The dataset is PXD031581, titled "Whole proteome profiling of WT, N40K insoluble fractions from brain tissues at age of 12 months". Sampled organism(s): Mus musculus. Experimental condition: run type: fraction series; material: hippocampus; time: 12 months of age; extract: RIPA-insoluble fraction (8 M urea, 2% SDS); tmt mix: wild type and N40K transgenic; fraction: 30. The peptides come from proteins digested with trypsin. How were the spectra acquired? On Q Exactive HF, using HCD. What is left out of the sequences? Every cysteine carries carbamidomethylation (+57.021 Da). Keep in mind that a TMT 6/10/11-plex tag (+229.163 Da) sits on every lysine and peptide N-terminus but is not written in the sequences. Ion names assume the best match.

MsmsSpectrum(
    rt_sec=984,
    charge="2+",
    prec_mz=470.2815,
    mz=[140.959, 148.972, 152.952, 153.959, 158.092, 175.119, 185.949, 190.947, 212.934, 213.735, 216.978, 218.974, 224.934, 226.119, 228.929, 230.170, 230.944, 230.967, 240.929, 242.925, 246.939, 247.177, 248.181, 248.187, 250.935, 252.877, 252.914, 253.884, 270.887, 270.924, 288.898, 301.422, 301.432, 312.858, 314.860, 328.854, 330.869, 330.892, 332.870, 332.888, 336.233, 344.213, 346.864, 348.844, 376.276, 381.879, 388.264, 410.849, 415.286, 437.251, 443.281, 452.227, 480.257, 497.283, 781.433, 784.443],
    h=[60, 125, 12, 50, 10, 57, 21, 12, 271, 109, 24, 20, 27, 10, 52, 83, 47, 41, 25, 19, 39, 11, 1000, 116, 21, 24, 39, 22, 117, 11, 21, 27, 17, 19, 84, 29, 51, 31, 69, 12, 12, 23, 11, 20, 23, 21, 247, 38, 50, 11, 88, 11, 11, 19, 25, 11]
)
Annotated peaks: y1-NH3 at 158.092, y1 at 175.119, whole tag at 230.170, b2 at 344.213, a3 at 415.286, b3 at 443.281, y4-NH3 at 480.257, y4 at 497.283
First choice: GGVPPQR - good
PTMs: only the fixed ones
Calculated monoisotopic mass: 938.5501 Da
Error: -1.7 ppm
Bonds covered: 3 of 6
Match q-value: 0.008
Protein match: Small ribosomal subunit protein mS40 (Mrps18b, Q99N84)
Location: 81-87
Taxon: Mus musculus
Observed mass: 938.548 Da